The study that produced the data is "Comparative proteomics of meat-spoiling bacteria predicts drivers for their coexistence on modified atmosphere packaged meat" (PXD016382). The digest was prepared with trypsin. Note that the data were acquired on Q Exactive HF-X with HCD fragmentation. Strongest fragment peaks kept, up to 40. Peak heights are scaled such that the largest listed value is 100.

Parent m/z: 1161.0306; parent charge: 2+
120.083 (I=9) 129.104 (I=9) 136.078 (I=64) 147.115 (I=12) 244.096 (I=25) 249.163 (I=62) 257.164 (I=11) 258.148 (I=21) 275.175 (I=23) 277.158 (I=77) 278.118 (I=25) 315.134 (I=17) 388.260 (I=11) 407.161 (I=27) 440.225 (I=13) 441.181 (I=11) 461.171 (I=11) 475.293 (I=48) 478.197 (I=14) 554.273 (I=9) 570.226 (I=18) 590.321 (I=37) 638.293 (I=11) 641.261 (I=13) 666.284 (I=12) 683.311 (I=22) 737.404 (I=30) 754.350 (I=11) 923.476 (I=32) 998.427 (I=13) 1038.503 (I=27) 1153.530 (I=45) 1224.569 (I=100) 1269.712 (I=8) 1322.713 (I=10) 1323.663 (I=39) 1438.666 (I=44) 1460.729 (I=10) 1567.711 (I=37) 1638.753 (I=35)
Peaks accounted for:
y1 +K	147.115
y2 +Q	275.175
y3 +I	388.260
y4 +S	475.293
y5 +D	590.321
y7 +WF	923.476
y8 +D	1038.503
y9 +D	1153.530
y10 +A	1224.569
y12 +DV	1438.666
y13 +E	1567.711
y14 +A	1638.753
b2 +IY	277.158
b3 +Y	440.225
b4 +N	554.273
b5 +E	683.311
b6 +A	754.350
b8 +ED	998.427
y1-H2O	129.104
y2-H2O	257.164
y2-NH3	258.148
b5-NH3	666.284
a2	249.163
internal NE	244.096
internal YN	278.118
internal NEA	315.134
internal YNE	407.161
internal YYN	441.181
internal YNEA	478.197
internal YYNE	570.226
imm. F	120.083
imm. Y	136.078
Assignment: IYYNEAEDVADDWFDSIQK, 0.99
Modifications: none
Elemental formula: C105H145N23O37
Precursor error: +12.7 ppm
From protein: Type III restriction-modification system DNA endonuclease res (hsdR, A0A1Z5AXF8)
Protein's organism: Carnobacterium maltaromaticum
Precursor neutral mass: 2320.047 Da